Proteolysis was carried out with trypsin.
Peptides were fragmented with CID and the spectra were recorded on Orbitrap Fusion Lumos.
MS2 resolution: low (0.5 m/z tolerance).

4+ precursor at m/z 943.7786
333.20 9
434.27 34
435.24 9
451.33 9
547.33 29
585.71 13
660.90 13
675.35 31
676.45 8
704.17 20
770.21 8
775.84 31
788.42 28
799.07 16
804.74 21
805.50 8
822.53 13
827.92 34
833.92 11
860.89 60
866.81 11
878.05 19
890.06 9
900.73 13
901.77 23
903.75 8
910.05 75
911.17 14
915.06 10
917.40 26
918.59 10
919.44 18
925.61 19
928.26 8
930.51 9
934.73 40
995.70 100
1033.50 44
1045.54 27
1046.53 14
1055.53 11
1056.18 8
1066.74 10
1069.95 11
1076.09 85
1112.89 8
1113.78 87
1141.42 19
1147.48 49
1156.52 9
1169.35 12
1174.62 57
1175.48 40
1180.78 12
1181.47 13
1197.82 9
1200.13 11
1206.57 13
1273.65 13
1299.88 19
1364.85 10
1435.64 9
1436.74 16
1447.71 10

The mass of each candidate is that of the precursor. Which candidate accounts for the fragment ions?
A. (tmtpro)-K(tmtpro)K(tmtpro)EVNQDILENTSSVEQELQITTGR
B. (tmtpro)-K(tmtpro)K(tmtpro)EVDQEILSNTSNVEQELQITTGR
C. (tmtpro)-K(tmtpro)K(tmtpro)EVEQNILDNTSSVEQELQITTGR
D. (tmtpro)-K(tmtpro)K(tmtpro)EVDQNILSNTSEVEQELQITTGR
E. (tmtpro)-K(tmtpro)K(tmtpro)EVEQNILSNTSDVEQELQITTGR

Choose A, (tmtpro)-K(tmtpro)K(tmtpro)EVNQDILENTSSVEQELQITTGR.

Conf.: 99%
Fragment matches:
* 333.20 = y3
* 434.27 = y4
* 547.33 = y5
* 675.35 = y6
* 788.42 = y7
* 917.40 = y8
* 1045.54 = y9
* 1174.62 = y10
* 1273.65 = y11
* 1447.71 = y13
* 878.05 = b7 2+
* 934.73 = b8 2+
* 1055.53 = b10 2+
* 1112.89 = b11 2+
* 775.84 = b12 3+
* 1206.57 = b13 2+
* 1299.88 = b15 2+
* 910.05 = b16 3+
* 995.70 = b18 3+
* 1033.50 = b19 3+
* 1076.09 = b20 3+
* 1113.78 = b21 3+
* 1147.48 = b22 3+
* 1197.82 = b13-H2O 2+
* 903.75 = b16-H2O 3+
* 435.24 = y4 M+1
* 676.45 = y6 M+1
* 918.59 = y8 M+1
* 1046.53 = y9 M+1
* 1175.48 = y10 M+1